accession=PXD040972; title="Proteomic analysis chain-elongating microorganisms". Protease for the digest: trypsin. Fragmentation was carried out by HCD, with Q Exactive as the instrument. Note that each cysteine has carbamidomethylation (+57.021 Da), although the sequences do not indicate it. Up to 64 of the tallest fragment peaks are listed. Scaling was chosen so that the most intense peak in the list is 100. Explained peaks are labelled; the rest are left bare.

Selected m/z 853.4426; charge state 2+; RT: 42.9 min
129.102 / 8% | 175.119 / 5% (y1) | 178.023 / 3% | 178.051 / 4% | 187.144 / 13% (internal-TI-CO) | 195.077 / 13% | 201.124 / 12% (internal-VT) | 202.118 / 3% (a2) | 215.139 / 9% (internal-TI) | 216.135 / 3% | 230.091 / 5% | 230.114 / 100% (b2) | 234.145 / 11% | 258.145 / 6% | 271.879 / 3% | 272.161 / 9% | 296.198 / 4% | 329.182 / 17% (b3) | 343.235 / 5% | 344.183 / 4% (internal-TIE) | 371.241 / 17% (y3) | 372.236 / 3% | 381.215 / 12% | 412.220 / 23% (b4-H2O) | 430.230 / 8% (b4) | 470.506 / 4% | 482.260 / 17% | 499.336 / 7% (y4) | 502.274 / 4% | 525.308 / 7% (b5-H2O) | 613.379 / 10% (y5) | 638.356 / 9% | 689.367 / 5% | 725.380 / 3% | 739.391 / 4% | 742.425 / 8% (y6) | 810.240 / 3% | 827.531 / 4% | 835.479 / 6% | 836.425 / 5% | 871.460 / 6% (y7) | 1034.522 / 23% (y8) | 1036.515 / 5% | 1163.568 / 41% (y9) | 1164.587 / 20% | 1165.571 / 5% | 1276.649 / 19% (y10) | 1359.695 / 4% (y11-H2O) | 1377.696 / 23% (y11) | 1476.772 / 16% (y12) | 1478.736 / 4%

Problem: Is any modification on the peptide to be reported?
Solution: None to report.

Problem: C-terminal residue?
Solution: Arginine, R.

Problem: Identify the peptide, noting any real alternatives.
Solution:
1) TQVTIEYEENKPVR, probability 99%

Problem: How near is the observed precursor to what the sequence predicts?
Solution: Calculated m/z: 853.4414; error: +1.4 ppm.

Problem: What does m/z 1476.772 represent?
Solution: The peak at m/z 1476.772 is the ion y12, which here means the last 12 residues (VTIEYEENKPVR), charge 1+.